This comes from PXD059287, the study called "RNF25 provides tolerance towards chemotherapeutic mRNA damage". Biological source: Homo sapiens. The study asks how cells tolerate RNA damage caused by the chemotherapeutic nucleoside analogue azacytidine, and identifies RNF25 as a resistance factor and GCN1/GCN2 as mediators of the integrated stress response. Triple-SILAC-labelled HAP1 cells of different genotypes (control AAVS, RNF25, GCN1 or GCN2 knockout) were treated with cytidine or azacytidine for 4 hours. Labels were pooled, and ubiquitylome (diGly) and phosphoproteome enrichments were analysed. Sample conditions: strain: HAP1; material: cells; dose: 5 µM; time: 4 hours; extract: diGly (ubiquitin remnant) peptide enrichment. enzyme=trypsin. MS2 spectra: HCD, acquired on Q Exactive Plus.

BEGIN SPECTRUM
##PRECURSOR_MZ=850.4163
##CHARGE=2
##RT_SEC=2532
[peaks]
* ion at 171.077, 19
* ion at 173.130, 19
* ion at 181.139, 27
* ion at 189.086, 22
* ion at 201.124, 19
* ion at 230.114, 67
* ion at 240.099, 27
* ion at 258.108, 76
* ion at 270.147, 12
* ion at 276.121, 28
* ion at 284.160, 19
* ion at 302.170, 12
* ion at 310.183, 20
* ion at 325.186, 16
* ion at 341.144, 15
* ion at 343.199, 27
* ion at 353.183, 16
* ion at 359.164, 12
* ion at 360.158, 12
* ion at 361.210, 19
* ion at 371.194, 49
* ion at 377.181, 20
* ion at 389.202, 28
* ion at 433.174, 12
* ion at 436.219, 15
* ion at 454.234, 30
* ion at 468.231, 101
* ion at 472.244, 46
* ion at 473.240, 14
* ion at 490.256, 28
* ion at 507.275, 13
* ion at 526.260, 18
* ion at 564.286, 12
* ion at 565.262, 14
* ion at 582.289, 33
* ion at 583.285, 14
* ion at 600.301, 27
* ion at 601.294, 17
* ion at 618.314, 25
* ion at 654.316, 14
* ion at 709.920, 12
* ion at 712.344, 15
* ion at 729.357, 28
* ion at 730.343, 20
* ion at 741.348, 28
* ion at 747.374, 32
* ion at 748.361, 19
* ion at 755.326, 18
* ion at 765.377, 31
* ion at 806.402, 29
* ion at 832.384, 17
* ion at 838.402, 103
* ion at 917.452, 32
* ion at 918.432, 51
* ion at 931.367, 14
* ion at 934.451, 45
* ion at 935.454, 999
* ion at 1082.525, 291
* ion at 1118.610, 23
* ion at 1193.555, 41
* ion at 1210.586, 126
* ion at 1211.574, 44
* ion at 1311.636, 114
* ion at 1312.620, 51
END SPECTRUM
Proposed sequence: TSSLTQFPPSQSEER[Label:13C(6)], 99%
Mods: a heavy SILAC label on R15
Calculated monoisotopic mass: 1698.8156 Da
Precursor error: +1.4 ppm
Matched intensity: 82%
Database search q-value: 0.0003
Protein: Ran-binding protein 3 (RANBP3, Q9H6Z4)
Protein's organism: Homo sapiens
Neutral mass: 1698.818 Da
Labelled peaks:
b2-H2O	171.08
int. SL-CO	173.13
y1	181.14
b2	189.09
int. SL	201.12
int. TQ	230.11
b3-H2O	258.11
b3	276.12
int. SLT-H2O	284.16
int. SLT	302.17
y2	310.18
int. LTQ-H2O	325.19
int. LTQ	343.20
a4	361.21
b4-H2O	371.19
int. TQF	377.18
b4	389.20
y8(2+)	468.23
b5-H2O	472.24
b5	490.26
y4	526.26
b6-H2O	600.30
b6-NH3	601.29
b6	618.31
y5	654.32
y6	741.35
b7-H2O	747.37
b7-NH3	748.36
b7	765.38
y7	838.40
y8-H2O	917.45
y8-NH3	918.43
y8	935.45
y9	1082.53
y10-NH3	1193.56
y10	1210.59
y11	1311.64